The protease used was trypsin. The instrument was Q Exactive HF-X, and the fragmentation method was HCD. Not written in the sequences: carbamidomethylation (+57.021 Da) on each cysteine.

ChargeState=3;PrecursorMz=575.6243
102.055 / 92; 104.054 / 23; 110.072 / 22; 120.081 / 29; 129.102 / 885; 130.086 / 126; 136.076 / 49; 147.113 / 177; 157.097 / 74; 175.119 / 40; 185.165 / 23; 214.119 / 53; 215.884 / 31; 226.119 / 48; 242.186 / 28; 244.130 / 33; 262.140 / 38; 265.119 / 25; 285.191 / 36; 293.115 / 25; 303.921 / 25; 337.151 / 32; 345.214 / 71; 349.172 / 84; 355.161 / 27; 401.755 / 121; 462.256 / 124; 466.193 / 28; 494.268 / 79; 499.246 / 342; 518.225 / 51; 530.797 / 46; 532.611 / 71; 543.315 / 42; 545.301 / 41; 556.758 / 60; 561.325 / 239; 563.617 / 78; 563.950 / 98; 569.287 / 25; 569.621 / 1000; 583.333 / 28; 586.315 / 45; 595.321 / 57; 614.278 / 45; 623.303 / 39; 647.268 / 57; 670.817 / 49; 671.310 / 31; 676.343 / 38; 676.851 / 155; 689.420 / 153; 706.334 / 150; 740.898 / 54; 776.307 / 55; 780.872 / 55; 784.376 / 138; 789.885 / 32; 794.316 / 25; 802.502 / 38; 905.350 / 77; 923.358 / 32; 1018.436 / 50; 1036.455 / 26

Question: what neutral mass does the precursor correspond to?
Multiplying (m/z − 1.00728) by 3 gives a neutral mass of 1723.851 Da.

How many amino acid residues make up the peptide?
The peptide has 14 residues.

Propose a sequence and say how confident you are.
EDKYEEEIKVLSDK
ID confidence: 99%
Other candidates: none found

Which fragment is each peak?
102.055,a1
129.102,y1-H2O
130.086,y1-NH3
136.076,Y immonium
147.113,y1
242.186,internal IK
244.130,y2-H2O
262.140,y2
265.119,internal YE-CO
293.115,internal YE
345.214,y6^2
349.172,y3
355.161,b3-H2O
401.755,y7^2
462.256,y4
494.268,y12^3
518.225,b4-H2O
530.797,y9^2
532.611,y13^3
543.315,y5-H2O
561.325,y5
569.621,prec-H2O^3
586.315,y10-H2O^2
595.321,y10^2
623.303,b10-H2O^2
647.268,b5-H2O
676.851,y11^2
689.420,y6
740.898,y12^2
776.307,b6-H2O
780.872,b13-H2O^2
789.885,b13^2
794.316,b6
802.502,y7
905.350,b7-H2O
923.358,b7
1018.436,b8-H2O
1036.455,b8